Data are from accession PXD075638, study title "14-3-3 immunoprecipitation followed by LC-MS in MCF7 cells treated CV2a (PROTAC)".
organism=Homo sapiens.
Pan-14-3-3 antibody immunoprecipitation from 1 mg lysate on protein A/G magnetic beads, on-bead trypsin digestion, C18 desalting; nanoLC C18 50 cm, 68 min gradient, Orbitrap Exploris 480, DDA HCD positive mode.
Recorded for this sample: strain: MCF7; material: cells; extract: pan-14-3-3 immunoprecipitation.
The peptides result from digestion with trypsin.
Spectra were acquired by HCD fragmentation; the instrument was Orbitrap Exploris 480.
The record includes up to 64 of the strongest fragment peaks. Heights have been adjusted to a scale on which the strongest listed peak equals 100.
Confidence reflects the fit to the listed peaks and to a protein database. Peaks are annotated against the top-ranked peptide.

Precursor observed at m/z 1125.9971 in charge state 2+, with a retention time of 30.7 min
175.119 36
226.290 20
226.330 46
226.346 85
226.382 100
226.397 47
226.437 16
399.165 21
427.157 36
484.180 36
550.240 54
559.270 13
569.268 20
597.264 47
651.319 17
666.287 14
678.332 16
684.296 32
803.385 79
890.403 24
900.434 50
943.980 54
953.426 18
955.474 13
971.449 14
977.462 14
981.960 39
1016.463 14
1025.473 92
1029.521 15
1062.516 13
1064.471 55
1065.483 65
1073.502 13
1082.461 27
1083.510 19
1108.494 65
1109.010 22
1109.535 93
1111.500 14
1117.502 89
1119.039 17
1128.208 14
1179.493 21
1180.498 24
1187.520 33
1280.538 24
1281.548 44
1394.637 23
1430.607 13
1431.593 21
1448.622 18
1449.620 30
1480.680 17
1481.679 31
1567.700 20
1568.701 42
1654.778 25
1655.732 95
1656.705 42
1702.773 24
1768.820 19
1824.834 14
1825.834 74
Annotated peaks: {"175.119": "y1", "399.165": "a4", "427.157": "b4", "484.180": "b5", "550.240": "y5", "569.268": "a6", "597.264": "b6", "666.287": "b7-H2O", "684.296": "b7", "803.385": "y8", "890.403": "y9", "953.426": "b10-H2O", "971.449": "b10", "977.462": "y10", "1016.463": "y21-NH3²⁺", "1064.471": "y11", "1065.483": "y11 M+1", "1082.461": "y22²⁺", "1117.502": "precursor-NH3²⁺", "1179.493": "y12", "1180.498": "y12 M+1", "1187.520": "b12", "1280.538": "y13", "1430.607": "b15-H2O", "1448.622": "b15", "1449.620": "b15 M+1", "1480.680": "y15", "1567.700": "y16", "1824.834": "y19"}
Putative IDs:
* SDSHGLSSSLTDSSSPGVGASC[+57.0215]R (confidence 99%)
Modifications: carbamidomethylation on C22
Elemental formula: C87H143N29O39S
Precursor error: -1.0 ppm
Protein's organism: Homo sapiens
Precursor neutral mass: 2249.980 Da
Order not shown by the fragments: D2-H4, S9-L10, P16-V18, G19-C22